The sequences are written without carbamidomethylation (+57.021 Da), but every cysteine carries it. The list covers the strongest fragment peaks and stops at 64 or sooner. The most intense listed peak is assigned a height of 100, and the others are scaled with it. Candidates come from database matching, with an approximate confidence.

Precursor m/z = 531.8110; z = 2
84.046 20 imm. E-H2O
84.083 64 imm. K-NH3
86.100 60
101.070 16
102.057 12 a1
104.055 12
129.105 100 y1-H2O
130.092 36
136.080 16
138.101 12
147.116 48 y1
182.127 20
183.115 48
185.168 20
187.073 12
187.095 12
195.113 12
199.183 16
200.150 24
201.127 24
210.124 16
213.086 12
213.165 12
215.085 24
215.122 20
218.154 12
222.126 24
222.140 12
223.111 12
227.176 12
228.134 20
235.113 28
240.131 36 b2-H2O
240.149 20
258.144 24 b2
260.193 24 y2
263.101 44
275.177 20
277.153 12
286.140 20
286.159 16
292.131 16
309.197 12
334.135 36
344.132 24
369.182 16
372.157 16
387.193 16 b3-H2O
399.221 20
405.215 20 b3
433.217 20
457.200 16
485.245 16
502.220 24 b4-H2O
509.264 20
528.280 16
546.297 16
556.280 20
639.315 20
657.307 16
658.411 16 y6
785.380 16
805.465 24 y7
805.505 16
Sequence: EKFDAVILK (very high, 99%)
Intensity explained: 30%
Bond coverage: 4 of 8
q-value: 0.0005
From protein: Protein translocase subunit SecA (secA, O25475)
Location: 422-430
Taxon: Helicobacter pylori
Precursor neutral mass: 1061.607 Da

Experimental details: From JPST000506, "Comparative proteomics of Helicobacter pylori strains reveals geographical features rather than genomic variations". Sample details: organism: Helicobacter pylori. Proteolytic enzyme: trypsin.